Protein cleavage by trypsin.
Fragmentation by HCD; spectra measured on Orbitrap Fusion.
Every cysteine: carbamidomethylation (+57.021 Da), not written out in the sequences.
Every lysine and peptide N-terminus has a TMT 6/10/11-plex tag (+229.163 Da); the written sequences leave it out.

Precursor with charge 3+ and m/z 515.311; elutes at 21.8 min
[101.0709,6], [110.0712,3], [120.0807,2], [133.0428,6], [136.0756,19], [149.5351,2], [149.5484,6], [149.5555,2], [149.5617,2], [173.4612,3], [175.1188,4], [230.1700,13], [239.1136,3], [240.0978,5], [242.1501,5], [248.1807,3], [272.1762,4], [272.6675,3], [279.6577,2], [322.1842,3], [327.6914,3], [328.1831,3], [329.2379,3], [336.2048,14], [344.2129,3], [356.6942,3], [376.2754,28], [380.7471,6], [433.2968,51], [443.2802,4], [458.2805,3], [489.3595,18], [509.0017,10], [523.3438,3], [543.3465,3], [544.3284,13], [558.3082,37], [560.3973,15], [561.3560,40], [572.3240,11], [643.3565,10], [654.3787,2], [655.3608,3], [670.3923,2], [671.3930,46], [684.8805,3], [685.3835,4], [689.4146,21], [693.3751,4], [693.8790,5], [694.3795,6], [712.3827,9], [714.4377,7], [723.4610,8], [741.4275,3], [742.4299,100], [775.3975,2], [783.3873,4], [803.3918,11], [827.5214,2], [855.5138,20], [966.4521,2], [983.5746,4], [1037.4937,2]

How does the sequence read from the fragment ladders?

Precursor neutral mass is 1542.911 Da (m/z 515.311, charge state 3+).

Here is the y series, read from the C-terminus and starting from water plus a proton (19.018):
y1 376.2754: +357.2576 = K(+229.16)
y2 433.2968: +57.0214 = G
y3 561.3560: +128.0592 = Q
y4 689.4146: +128.0586 = Q
Interval from the last y ion to the full peptide (MH+): 854.50 = an open gap

b ions read from the N-terminal end; the starting point is a proton (1.007):
b1 344.2129: +343.2056 = N with the terminal +229.16
b2 443.2802: +99.0673 = V
b3 558.3082: +115.0280 = D
b4 671.3930: +113.0848 = L/I
b5 742.4299: +71.0369 = A
b6 855.5138: +113.0839 = L/I
b7 983.5746: +128.0608 = Q
How far from the last b ion to MH+ minus water? 542.33 = an open gap

Sequence matched: NVDLAIQQGK (theoretical mass 1542.914 Da). The masses do not tell L from I, so that choice is not read from the ladders.

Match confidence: 99%
Peak labels:
y1	376.2754
y2	433.2968
y3	561.3560
y4	689.4146
b1	344.2129
b2	443.2802
b3	558.3082
b4	671.3930
b5	742.4299
b6	855.5138
b7	983.5746
y3-18	543.3465
y3-17	544.3284
y3-17^2	272.6675
a5	714.4377
a6	827.5214
internal IQ	242.1501
Imm-Q	101.0709
tag ion	230.1700